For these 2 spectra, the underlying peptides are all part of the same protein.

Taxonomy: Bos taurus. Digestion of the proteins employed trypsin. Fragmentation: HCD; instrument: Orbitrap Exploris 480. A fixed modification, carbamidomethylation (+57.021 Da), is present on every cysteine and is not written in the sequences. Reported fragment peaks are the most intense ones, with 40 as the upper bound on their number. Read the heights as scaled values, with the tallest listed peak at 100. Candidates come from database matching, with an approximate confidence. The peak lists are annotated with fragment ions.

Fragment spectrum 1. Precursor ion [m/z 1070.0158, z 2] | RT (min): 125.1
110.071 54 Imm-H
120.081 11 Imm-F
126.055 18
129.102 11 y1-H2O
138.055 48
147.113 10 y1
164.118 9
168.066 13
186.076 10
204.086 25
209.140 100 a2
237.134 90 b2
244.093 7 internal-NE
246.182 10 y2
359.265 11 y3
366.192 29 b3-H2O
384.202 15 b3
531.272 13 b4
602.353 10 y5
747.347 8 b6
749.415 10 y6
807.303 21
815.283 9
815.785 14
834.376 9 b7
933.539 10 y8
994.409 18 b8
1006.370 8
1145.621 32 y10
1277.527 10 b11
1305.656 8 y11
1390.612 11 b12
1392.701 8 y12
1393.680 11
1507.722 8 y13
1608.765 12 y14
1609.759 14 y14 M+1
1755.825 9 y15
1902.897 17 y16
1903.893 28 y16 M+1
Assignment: HVFFTDSCPDALFNELVK (secure)

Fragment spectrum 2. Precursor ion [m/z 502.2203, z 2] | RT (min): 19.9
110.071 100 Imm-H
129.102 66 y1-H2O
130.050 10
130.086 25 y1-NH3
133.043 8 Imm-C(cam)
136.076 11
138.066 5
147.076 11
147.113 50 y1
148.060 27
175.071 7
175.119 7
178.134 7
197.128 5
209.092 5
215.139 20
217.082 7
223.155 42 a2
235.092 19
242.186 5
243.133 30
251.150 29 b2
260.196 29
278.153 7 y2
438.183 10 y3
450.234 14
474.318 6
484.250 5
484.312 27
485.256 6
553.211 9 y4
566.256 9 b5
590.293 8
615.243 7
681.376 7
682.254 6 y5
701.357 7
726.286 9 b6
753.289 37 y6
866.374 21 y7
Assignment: HLAEDCMK (secure)

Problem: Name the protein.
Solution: Syntaxin-binding protein 1 (STXBP1, P61763).

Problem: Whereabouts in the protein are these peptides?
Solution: HVFFTDSCPDALFNELVK (103-120), HLAEDCMK (349-356).

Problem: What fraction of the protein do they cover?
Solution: 26/594 residues (4%).